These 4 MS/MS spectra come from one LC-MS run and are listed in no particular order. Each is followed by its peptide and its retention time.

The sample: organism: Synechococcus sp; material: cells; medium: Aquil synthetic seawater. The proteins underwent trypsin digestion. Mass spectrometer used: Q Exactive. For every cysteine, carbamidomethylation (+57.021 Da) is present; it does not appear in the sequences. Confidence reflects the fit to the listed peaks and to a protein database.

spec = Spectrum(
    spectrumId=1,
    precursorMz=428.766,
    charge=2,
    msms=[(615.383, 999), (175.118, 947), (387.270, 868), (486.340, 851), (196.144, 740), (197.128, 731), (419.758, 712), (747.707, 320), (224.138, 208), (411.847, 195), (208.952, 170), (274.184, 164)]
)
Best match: QIEVLVR
Estimated probability: 99%
Ions assigned:
  175.118 y(1)
  224.138 b(2)-H2O
  274.184 y(2)
  387.270 y(3)
  419.758 prec-H2O++
  486.340 y(4)
  615.383 y(5)
RT: 78.0 min

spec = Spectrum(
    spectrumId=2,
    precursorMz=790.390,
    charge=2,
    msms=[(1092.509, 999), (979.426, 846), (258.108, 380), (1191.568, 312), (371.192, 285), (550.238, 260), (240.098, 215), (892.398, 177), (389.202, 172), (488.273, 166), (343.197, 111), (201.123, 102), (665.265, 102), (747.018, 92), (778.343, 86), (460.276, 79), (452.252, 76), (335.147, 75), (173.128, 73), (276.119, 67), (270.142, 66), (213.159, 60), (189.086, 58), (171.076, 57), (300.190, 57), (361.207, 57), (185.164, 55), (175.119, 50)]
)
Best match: TSSLVISNLDNTCR
Estimated probability: 99%
Ions assigned:
  171.076 b(2)-H2O
  173.128 int. SL-CO
  175.119 y(1)
  185.164 int. LV-CO
  189.086 b(2)
  201.123 int. SL
  213.159 int. LV
  258.108 b(3)-H2O
  276.119 b(3)
  300.190 int. SLV
  335.147 y(2)
  361.207 a(4)
  371.192 b(4)-H2O
  389.202 b(4)
  460.276 a(5)
  488.273 b(5)
  550.238 y(4)
  665.265 y(5)
  778.343 y(6)
  892.398 y(7)
  979.426 y(8)
  1092.509 y(9)
  1191.568 y(10)
RT: 97.4 min

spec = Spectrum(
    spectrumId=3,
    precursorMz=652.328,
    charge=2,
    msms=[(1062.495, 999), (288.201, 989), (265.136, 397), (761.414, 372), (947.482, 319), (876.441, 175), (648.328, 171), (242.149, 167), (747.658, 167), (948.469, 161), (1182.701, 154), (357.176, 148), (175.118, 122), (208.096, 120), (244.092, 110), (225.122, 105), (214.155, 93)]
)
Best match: LQDADLSGTDLR
Estimated probability: 99%
Ions assigned:
  175.118 y(1)
  214.155 a(2)
  225.122 b(2)-NH3
  242.149 b(2)
  244.092 int. QD
  288.201 y(2)
  357.176 b(3)
  648.328 y(6)
  761.414 y(7)
  876.441 y(8)
  947.482 y(9)
  1062.495 y(10)
RT: 74.0 min

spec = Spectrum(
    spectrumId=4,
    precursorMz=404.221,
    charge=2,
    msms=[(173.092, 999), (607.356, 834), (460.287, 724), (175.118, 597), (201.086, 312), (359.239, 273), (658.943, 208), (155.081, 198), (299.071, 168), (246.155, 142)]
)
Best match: AEFTLAR
Estimated probability: 99%
Ions assigned:
  173.092 a(2)
  175.118 y(1)
  201.086 b(2)
  246.155 y(2)
  359.239 y(3)
  460.287 y(4)
  607.356 y(5)
RT: 69.1 min